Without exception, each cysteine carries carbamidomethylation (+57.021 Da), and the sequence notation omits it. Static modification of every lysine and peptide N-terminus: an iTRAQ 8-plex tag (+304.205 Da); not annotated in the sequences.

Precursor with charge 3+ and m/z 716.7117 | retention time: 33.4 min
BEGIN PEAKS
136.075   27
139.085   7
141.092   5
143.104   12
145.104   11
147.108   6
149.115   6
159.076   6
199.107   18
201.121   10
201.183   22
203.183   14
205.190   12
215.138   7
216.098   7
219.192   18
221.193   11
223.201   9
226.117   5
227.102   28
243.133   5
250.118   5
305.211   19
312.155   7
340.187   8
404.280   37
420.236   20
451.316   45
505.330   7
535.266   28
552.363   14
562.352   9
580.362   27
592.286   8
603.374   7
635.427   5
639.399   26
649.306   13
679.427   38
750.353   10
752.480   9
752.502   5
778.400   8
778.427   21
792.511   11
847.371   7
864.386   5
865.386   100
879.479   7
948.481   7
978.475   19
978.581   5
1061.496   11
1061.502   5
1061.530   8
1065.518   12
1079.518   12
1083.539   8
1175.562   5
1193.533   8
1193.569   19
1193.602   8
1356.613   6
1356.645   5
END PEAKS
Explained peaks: immonium Y (136.08) | GT internal (159.08) | IT internal (215.14) | TN internal (216.10) | intact tag (305.21) | b1 (420.24) | y1 (451.32) | b2 (535.27) | y2-H2O (562.35) | y2 (580.36) | b3 (592.29) | b4 (649.31) | y3 (679.43) | b5 (750.35) | y4 (792.51) | b6-H2O (847.37) | b6 (865.39) | b7 (978.48) | b8-H2O (1061.50) | b8 (1079.52) | b9-H2O (1175.56) | b9 (1193.57) | b10 (1356.61)
Peptide: DDGGTDITNYIVEK, 99%
Formula: C79[13C]14H150N22[15N]2O33 | Calculated monoisotopic mass: 2147.1208 Da | Precursor error: -3.5 ppm | Intensity explained: 50% | Bonds covered: 13 of 13 | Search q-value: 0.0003 | Protein match: Titin (TTN, A0ABI8A553) | Taxon: Felis catus | Stretches of unproven order: none

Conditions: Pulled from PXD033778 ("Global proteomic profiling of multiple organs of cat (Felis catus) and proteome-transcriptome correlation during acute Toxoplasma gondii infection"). The sample was sourced from Felis catus. Experimental condition: time: 7 days post-infection. Digested with trypsin. Spectra were acquired on TripleTOF 5600.